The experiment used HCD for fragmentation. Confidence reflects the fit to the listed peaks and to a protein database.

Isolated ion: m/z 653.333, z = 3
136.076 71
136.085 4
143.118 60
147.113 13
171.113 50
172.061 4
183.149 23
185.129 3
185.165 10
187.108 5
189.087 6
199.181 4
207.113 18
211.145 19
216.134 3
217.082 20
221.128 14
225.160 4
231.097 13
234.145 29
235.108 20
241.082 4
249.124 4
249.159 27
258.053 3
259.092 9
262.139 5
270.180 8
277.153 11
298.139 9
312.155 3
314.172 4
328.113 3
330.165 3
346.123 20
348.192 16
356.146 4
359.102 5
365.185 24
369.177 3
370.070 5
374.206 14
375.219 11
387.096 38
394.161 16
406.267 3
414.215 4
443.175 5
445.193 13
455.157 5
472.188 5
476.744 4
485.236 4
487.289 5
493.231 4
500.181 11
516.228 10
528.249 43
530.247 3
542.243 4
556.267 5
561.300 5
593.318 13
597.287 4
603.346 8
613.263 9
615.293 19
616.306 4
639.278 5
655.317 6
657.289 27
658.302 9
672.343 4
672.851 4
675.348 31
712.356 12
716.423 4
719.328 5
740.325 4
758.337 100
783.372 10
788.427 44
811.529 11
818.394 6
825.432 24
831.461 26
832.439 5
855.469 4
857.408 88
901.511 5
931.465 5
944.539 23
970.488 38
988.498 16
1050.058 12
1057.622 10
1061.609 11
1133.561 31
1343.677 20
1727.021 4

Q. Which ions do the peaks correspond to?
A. 136.076 Imm-Y, 143.118 a2, 147.113 y1, 171.113 b2, 183.149 PI-28 internal, 187.108 VS internal, 189.087 SE-28 internal, 211.145 PI internal, 216.134 y2-18, 217.082 SE internal, 231.097 TE internal, 234.145 y2, 241.082 EE-18 internal, 249.159 IY-28 internal, 259.092 EE internal, 270.180 b3, 277.153 IY internal, 312.155 VTE-18 internal, 328.113 SEE-18 internal, 330.165 VTE internal, 346.123 SEE internal, 356.146 EEP internal, 365.185 y3, 374.206 PIY internal, 394.161 TEY internal, 443.175 SEEP internal, 445.193 VSEE internal, 476.744 y8-18^2+, 487.289 PIYI internal, 493.231 VTEY internal, 528.249 y4, 597.287 b6-18, 615.293 b6, 639.278 y5-18, 657.289 y5, 672.343 y11^2+, 712.356 b7, 740.325 y6-18, 758.337 y6, 825.432 b8, 857.408 y7, 970.488 y8, 988.498 b9, 1133.561 y9, 1343.677 y11

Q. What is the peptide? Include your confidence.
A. AVVSEEPIYIVTEYMSK
Estimated confidence: 99%
Other candidates: none

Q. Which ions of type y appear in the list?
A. y1, y2, y3, y4, y5, y6, y7, y8, y9 and y11.

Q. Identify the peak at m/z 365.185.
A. m/z 365.185 is assigned as y3, that is, the last 3 residues (MSK), charge 1+.

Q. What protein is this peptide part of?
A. Proto-oncogene tyrosine-protein kinase Src (SRC, P12931), residues 330 to 346.